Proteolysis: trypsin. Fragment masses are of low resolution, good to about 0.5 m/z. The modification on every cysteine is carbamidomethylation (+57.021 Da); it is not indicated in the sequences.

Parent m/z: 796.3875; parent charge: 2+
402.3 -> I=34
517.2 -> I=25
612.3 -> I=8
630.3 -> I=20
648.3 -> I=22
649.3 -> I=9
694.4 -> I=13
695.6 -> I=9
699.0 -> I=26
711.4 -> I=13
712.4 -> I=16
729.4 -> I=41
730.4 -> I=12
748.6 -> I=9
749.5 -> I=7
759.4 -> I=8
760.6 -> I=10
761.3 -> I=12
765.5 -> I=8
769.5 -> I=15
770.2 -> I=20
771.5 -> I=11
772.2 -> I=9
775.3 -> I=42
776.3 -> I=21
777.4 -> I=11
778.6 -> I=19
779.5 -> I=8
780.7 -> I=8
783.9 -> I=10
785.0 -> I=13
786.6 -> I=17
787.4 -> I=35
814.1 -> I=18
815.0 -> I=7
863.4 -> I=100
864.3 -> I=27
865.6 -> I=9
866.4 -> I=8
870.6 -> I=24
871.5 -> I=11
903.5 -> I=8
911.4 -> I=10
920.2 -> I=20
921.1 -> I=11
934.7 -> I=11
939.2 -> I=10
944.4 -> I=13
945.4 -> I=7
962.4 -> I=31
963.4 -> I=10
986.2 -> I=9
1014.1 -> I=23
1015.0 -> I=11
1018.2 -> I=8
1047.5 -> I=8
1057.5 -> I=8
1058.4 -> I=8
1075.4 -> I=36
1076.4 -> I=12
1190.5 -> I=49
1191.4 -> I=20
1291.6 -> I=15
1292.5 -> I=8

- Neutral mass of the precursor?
  1590.760 Da, from (m/z − 1.00728) × 2.

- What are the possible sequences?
  SNVTDLVSQMDPTGK, probability 0.99

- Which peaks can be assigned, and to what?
  402.3 → y4
648.3 → y6
776.3 → y7
863.4 → y8
962.4 → y9
1291.6 → y12
630.3 → b6
729.4 → b7
944.4 → b9
612.3 → b6-H2O
711.4 → b7-H2O
712.4 → b7-NH3
1058.4 → b10-NH3
1047.5 → a10
517.2 → y5 or b5
1075.4 → y10 or b10
1190.5 → y11 or b11
787.4 → p-H2O(2+)
649.3 → y6+i
730.4 → b7+i
777.4 → y7+i
864.3 → y8+i
963.4 → y9+i
1292.5 → y12+i

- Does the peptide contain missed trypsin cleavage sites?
  Count: 0.

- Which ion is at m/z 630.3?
  Ion: b6. m/z: 630.3. Corresponds to the first 6 residues (SNVTDL), charge 1+.